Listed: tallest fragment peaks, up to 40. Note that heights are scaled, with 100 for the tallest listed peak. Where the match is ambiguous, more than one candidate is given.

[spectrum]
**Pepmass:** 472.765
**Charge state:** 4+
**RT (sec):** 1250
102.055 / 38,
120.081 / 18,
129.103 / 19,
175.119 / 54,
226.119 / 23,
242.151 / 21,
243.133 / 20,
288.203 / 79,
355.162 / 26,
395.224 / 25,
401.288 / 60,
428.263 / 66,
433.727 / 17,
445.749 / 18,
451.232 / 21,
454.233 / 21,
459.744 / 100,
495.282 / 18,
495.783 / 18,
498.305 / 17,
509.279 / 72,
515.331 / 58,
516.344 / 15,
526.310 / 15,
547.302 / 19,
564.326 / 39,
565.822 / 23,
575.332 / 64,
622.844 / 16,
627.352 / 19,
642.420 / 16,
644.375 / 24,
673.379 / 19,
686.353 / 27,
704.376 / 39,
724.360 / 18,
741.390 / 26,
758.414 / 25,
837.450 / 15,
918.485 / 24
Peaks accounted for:
y1: 175.119
y2: 288.203
y3: 401.288
y4: 515.331
y5: 644.375
y6: 758.414
b5: 564.326
b7²⁺: 395.224
b8: 918.485
b8²⁺: 459.744
b9²⁺: 509.279
b10²⁺: 565.822
b11²⁺: 622.844
y4-NH3: 498.305
y5-NH3: 627.352
y6-NH3: 741.390
b5-NH3: 547.302
b8-NH3²⁺: 451.232
internal PQ: 226.119
internal PQE: 355.162
internal PQEV: 454.233
E immonium: 102.055
Suggested sequence: KHQGLPQEVLNENLLR
Probability correct: 0.99
Modified residues: none; Molecular formula: C82H138N26O25; Explained intensity: 65%; Bonds covered: 10 of 15; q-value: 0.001; From protein: Alpha-S1-casein (CSN1S1, P02662); Species: Bos taurus; Precursor neutral mass: 1887.031 Da; Termini: one end was not made by the enzyme; Order not shown by the fragments: K1-L5, P6-Q7

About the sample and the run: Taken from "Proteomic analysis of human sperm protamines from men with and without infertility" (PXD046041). Organism of origin: Homo sapiens. The study assesses protamine isoforms and post-translational modifications in human sperm to find how they differ in infertile men with reduced sperm motility or low sperm count. Sperm from fertile normozoospermic men, infertile asthenozoospermic men and infertile oligoasthenoteratozoospermic men were analysed by top-down and bottom-up LC-MS. These bottom-up runs digest gel-isolated protamine bands with trypsin, chymotrypsin or elastase. Sample conditions: material: sperm; extract: acid-extracted protamines, gel bands of protamine 1 and 2. The digestion used trypsin. MS used: Orbitrap Fusion Lumos.